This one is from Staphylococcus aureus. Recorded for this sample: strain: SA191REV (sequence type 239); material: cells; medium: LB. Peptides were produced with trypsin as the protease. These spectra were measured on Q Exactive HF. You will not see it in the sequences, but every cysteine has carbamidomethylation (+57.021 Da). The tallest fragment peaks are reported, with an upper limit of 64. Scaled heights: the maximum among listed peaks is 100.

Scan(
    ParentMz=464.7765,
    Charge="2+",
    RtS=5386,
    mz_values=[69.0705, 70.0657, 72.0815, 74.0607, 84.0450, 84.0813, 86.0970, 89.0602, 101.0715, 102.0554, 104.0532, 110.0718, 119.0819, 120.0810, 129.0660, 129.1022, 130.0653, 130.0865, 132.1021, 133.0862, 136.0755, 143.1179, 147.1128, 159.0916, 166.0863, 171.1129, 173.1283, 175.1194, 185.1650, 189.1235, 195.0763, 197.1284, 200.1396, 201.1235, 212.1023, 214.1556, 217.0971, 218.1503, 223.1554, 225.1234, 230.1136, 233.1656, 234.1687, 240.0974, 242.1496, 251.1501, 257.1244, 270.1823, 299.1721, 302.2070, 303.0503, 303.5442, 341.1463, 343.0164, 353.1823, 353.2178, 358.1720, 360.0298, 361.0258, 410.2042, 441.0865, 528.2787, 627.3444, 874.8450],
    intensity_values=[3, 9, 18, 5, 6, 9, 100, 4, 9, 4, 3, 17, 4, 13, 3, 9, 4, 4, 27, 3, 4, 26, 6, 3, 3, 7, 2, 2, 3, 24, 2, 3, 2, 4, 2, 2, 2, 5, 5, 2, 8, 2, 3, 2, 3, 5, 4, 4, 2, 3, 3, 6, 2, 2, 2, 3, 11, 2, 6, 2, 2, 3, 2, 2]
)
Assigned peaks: 132.1021 = y1 +L; 189.1235 = y2 +G; 302.2070 = y3 +I; 230.1136 = b2 +TQ; 358.1720 = b3 +Q; 528.2787 = b5 +IG; 627.3444 = b6 +V; 171.1129 = y2-18; 212.1023 = b2-18; 341.1463 = b3-17; 74.0607 = a1; 214.1556 = int. QI-28; 242.1496 = int. QI; 257.1244 = int. QQ; 270.1823 = int. IGV; 299.1721 = int. QIG; 72.0815 = immonium V; 84.0450 = immonium Q-17; 86.0970 = immonium L/I; 101.0715 = immonium Q
Proposed peptide: TQQIGVIGL
Probability: 0.99
Formula: C41H73N11O13
Precursor mass error: -0.5 ppm
Explained intensity: 54%
Backbone bonds with an ion: 6 of 8
Protein: 6-phosphogluconate dehydrogenase, decarboxylating (gnd, Q931R3)
Residues: 2-10
Organism: Staphylococcus aureus
Measured neutral mass: 927.538 Da
Termini: one end was not made by the enzyme
Order taken from the database: T1-Q2, I4-G5